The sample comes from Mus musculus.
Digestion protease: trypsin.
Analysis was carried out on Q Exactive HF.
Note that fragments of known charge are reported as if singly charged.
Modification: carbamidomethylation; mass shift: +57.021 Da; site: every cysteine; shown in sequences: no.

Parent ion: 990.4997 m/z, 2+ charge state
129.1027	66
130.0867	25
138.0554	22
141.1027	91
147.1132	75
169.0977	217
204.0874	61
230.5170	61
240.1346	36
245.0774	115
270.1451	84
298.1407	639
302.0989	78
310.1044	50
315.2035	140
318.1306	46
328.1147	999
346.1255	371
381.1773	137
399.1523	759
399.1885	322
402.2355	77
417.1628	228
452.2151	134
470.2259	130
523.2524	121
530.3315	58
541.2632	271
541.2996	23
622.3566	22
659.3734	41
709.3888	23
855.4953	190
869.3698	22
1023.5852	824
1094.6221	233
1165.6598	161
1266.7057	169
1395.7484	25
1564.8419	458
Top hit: (fo)-SETAPAETAAPAPVEKSPAK
Probability: 80%
Lower-ranked matches: S(fo)ETAPAETAAPAPVEKSPAK, 10%
Same sequence; the site is what is uncertain.
Observed mass: 1978.985 Da
Peak annotations (best match): 328.11 (b3-H2O); 1023.59 (y10); 399.15 (b4-H2O); 298.14 (internal-PAE); 346.13 (b3); 399.19 (internal-ETAP); 541.26 (internal-PAETAA); 1094.62 (y11); 417.16 (b4); 169.10 (internal-AP); 855.50 (y8); 1266.71 (y13); 1165.66 (y12); 315.20 (y3); 470.23 (internal-PAETA); 245.08 (b2); 141.10 (internal-AP-CO); 270.15 (internal-TAP); 402.24 (y4); 147.11 (y1); 129.10 (y1-H2O); 530.33 (y5); 318.13 (a3); 659.37 (y6); 240.13 (internal-APA); 130.09 (y1-NH3); 1395.75 (y14); 541.30 (internal-PVEKS); 622.36 (internal-PAPVEK)